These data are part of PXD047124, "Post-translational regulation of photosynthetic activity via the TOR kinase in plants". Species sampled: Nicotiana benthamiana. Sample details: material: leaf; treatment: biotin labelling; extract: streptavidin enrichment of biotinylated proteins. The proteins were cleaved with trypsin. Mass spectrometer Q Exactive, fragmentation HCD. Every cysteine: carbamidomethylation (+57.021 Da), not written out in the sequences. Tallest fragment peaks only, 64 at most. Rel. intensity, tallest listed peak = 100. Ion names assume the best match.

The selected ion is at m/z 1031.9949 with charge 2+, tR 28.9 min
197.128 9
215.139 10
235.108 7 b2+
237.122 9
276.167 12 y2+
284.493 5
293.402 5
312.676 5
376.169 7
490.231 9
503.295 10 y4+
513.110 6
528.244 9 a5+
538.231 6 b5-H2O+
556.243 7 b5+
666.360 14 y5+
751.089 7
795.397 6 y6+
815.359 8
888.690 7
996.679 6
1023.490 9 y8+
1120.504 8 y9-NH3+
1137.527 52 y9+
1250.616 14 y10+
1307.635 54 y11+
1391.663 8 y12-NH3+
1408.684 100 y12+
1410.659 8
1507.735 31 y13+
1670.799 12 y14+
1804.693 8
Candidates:
* FSGTYVTGINNNEYQVTR - 0.99
PTMs: none
Mass error: -0.2 ppm
Matched intensity: 77%
Measured neutral mass: 2061.975 Da